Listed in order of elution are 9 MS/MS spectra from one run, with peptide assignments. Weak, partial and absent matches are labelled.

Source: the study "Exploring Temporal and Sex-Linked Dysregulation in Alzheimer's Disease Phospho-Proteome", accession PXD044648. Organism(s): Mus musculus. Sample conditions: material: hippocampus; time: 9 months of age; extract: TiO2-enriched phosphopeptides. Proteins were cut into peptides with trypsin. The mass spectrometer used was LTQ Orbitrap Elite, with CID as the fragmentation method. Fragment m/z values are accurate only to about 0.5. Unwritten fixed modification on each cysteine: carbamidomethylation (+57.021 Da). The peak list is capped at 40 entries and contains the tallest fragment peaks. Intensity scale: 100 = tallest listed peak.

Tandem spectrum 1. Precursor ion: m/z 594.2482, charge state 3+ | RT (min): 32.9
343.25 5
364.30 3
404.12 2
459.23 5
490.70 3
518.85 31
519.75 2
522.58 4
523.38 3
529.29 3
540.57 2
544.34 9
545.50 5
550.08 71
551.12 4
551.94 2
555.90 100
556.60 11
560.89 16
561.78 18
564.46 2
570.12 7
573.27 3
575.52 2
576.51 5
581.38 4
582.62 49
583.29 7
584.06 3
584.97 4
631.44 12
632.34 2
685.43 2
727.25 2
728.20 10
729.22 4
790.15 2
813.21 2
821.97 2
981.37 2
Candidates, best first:
1. QSHS[+79.9663]PQPSS[+79.9663]PEPSKK [low]
2. QS[+79.9663]HSPQPSS[+79.9663]PEPSKK [very low]
3. QSHS[+79.9663]PQPS[+79.9663]SPEPSKK [very low]
4. QS[+79.9663]HSPQPS[+79.9663]SPEPSKK [very low]
The fragments leave the site open.
Labelled peaks for the first candidate: 459.23 y4, 685.43 y6, 518.85 y9 2+, 582.62 y10 2+, 631.44 y11 2+, 727.25 b6-H2O, 728.20 b6-NH3, 561.78 precursor-H3PO4 3+, 729.22 b6-NH3 isotope

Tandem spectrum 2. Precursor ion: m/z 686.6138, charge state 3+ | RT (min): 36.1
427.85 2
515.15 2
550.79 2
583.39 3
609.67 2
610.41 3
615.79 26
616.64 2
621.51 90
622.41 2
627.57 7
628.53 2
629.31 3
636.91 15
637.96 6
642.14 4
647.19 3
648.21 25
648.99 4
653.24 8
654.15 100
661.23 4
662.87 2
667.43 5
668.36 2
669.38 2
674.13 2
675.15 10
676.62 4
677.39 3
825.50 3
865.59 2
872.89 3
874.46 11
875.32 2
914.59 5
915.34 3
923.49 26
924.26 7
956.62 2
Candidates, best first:
1. LVTGDRNNS[+79.9663]S[+79.9663]CRNYNK [low]
2. LVT[+79.9663]GDRNNSS[+79.9663]CRNYNK [very low]
3. LVT[+79.9663]GDRNNS[+79.9663]SCRNYNK [very low]
4. LVTGDRNNSS[+79.9663]CRNY[+79.9663]NK [very low]
The fragments leave the site open.
Labelled peaks for the first candidate: 872.89 y13 2+, 874.46 y14-H3PO4 2+, 923.49 y14 2+ or y7-H3PO4, 654.15 precursor-H3PO4 3+

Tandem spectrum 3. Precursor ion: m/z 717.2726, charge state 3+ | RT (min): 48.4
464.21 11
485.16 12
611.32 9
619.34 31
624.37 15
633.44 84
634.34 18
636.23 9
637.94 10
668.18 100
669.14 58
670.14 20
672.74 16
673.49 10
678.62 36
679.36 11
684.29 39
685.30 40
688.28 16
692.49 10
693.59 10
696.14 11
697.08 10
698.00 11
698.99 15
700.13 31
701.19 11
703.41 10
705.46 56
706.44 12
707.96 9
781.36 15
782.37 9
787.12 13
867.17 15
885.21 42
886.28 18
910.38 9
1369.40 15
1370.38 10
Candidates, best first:
1. ESES[+79.9663]DQEPEEEIGM[+15.9949]TSEK [low]
2. ES[+79.9663]ESDQEPEEEIGM[+15.9949]TSEK [low]
The fragments leave the site open.
Labelled peaks for the first candidate: 464.21 y4, 611.32 y5, 668.18 y6, 781.36 y7, 910.38 y8, 633.44 y11 2+, 698.00 y12 2+, 885.21 b7, 1369.40 b11, 624.37 y11-H2O 2+, 787.12 b7-H3PO4, 867.17 b7-H2O, 636.23 b11-H3PO4 2+, 485.16 a4, 684.29 precursor-H3PO4 3+, 782.37 y7 isotope, 886.28 b7 isotope, 1370.38 b11 isotope

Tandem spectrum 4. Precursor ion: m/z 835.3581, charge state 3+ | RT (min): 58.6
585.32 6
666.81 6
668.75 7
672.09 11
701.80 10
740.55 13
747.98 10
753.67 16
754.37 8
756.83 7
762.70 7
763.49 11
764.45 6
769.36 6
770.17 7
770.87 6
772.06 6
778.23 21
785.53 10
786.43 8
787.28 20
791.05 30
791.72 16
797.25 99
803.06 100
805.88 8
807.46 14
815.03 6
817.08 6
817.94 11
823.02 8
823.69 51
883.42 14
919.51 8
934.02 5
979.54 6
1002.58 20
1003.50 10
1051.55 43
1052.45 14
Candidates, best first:
1. LSTTPS[+79.9663]PTNS[+79.9663]LHEDGVDDFRR [medium]
2. LSTTPS[+79.9663]PT[+79.9663]NSLHEDGVDDFRR [very low]
The fragments leave the site open.
Labelled peaks for the first candidate: 807.46 y6, 919.51 y15 2+, 1051.55 y17 2+, 763.49 y12 2+ or b13 2+, 803.06 precursor-H3PO4 3+

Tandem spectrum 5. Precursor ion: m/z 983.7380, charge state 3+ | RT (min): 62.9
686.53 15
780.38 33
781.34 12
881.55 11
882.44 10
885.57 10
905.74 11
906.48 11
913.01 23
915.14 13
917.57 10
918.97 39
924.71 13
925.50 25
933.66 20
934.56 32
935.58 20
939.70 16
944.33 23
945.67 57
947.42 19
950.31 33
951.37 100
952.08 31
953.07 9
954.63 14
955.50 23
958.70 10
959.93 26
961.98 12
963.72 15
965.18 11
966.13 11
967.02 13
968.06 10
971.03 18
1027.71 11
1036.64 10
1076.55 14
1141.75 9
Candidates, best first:
1. VRPYIAEGES[+79.9663]DTDS[+79.9663]DLCTPCGPPPR [very low]
2. VRPYIAEGESDTDS[+79.9663]DLCT[+79.9663]PCGPPPR [very low]
3. VRPYIAEGES[+79.9663]DTDSDLCT[+79.9663]PCGPPPR [very low]
4. VRPYIAEGESDT[+79.9663]DS[+79.9663]DLCTPCGPPPR [very low]
The fragments leave the site open.
Labelled peaks for the first candidate: 780.38 y7, 881.55 y8, 918.97 y16-H3PO4 2+, 1036.64 b18-H3PO4 2+, 1076.55 b18-H2O 2+ or y19-H3PO4 2+, 951.37 precursor-H3PO4 3+, 781.34 y7 isotope

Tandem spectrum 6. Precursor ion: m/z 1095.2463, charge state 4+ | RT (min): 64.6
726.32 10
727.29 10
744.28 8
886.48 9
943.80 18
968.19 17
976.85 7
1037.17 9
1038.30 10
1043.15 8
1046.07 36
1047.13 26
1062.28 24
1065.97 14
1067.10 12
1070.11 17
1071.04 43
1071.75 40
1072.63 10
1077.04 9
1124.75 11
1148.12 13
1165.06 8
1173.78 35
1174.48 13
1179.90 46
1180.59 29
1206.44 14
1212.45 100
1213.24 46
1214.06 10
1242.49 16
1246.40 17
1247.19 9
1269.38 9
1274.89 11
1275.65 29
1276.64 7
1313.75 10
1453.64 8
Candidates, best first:
1. T[+79.9663]PEDISTPPEGTKPCLQTPVTSERGS[+79.9663]PIVQEPEEASEPK [very low]
2. TPEDISTPPEGTKPCLQTPVTSERGS[+79.9663]PIVQEPEEAS[+79.9663]EPK [very low]
3. TPEDIST[+79.9663]PPEGTKPCLQTPVTSERGS[+79.9663]PIVQEPEEASEPK [very low]
4. TPEDISTPPEGT[+79.9663]KPCLQTPVTSERGS[+79.9663]PIVQEPEEASEPK [very low]
The fragments leave the site open.
Labelled peaks for the first candidate: 886.48 y8, 1242.49 y11, 1173.78 y21 2+, 726.32 b7-H3PO4, 968.19 b18-H3PO4 2+, 1065.97 b20-H3PO4 2+ or b19 2+, 1124.75 y21-H3PO4 2+ or y20 2+, 1071.04 precursor-H3PO4 4+

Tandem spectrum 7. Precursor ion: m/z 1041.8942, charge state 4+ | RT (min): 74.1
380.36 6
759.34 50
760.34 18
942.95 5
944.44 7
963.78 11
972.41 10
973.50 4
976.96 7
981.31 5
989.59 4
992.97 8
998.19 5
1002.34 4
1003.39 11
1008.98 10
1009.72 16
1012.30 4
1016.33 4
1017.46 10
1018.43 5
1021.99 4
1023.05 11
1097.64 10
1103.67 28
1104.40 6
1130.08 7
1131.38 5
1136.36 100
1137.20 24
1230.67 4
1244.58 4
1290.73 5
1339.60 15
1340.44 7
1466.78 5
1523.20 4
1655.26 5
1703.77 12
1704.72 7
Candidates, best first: none found

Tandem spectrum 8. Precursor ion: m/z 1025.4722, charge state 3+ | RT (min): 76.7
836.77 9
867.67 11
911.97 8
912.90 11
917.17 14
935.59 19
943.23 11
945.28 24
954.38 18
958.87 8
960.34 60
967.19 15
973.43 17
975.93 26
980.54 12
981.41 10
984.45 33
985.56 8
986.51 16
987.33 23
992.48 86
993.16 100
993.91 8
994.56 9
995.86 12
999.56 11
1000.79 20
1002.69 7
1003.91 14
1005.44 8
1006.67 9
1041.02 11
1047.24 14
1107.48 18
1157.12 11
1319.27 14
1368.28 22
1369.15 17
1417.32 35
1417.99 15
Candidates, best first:
1. IKPVTENLVLPS[+79.9663]HTGFCQSSGDEALS[+79.9663]K [very low]
2. IKPVTENLVLPS[+79.9663]HTGFCQSS[+79.9663]GDEALSK [very low]
3. IKPVTENLVLPSHT[+79.9663]GFCQSSGDEALS[+79.9663]K [very low]
4. IKPVTENLVLPS[+79.9663]HTGFCQS[+79.9663]SGDEALSK [very low]
The fragments leave the site open.
Labelled peaks for the first candidate: 973.43 y9, 984.45 y17 2+, 1041.02 y18 2+, 1319.27 y23 2+, 1417.32 y25 2+, 945.28 y25 3+, 994.56 b9, 987.33 b17 2+, 1002.69 b18-H3PO4 2+, 935.59 y17-H3PO4 2+ or y16 2+, 993.16 precursor-H3PO4 3+

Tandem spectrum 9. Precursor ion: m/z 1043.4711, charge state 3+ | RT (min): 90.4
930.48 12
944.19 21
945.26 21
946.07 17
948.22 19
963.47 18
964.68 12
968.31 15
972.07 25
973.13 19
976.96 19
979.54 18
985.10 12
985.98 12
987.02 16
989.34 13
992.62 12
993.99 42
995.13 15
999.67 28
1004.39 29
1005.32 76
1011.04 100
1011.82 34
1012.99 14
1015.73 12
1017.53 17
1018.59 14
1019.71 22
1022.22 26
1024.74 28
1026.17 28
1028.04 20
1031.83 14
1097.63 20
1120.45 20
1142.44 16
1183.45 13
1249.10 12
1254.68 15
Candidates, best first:
1. SLSSS[+79.9663]PQAQPPRPAELS[+79.9663]DEEVAELFQR [very low]
2. S[+79.9663]LSSS[+79.9663]PQAQPPRPAELSDEEVAELFQR [very low]
3. S[+79.9663]LSSSPQAQPPRPAELS[+79.9663]DEEVAELFQR [very low]
4. SLSS[+79.9663]S[+79.9663]PQAQPPRPAELSDEEVAELFQR [very low]
The fragments leave the site open.
Labelled peaks for the first candidate: 1120.45 y9, 985.10 y16 2+, 1005.32 b18 2+, 1183.45 b21 2+, 1011.04 precursor-H3PO4 3+